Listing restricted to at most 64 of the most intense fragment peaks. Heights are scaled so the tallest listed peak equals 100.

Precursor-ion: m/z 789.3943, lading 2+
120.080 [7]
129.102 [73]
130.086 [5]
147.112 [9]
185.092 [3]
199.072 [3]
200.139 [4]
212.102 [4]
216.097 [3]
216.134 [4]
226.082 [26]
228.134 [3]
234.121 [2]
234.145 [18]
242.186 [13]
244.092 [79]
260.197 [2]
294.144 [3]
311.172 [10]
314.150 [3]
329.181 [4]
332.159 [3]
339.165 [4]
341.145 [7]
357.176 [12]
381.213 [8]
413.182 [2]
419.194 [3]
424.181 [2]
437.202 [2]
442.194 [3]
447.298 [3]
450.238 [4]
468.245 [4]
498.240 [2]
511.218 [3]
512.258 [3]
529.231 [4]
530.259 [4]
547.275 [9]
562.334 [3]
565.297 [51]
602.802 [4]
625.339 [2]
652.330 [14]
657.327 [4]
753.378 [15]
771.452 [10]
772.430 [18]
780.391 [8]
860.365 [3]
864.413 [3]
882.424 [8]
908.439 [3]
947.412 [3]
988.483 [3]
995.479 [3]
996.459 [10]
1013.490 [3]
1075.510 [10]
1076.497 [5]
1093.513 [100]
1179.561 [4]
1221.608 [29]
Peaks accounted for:
mz,ion
147.112,y1+
234.145,y2+
381.213,y3+
468.245,y4+
565.297,y5+
652.330,y6+
753.378,y7+
882.424,y8+
996.459,y9+
1093.513,y10+
1221.608,y11+
244.092,b2+
357.176,b3+
1013.490,b9+
129.102,y1-H2O+
130.086,y1-NH3+
216.134,y2-H2O+
450.238,y4-H2O+
864.413,y8-H2O+
1075.510,y10-H2O+
1076.497,y10-NH3+
226.082,b2-H2O+
339.165,b3-H2O+
908.439,b8-H2O+
995.479,b9-H2O+
498.240,b9-H2O++
1179.561,b11-H2O+
216.097,a2+
329.181,a3+
780.391,prec-H2O++
185.092,internal SP
200.139,internal NI-CO
212.102,internal PN
228.134,internal NI
242.186,internal IK
314.150,internal PSF-H2O
332.159,internal PSF
341.145,internal PNE
419.194,internal SPSF
442.194,internal PNET
120.080,imm F
Peptide: ENIKPNETSPSFSK (confidence 99%)
Modified residues: none
Theoretical neutral mass: 1576.7733 Da
Mass error: +0.5 ppm
Intensity explained: 85%
Backbone bonds with an ion: 12 of 13
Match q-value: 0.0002

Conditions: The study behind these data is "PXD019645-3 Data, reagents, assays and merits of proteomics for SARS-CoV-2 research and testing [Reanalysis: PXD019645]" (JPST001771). Sample conditions: material: cells. Digestion: trypsin. Spectrometer: Orbitrap Fusion Lumos.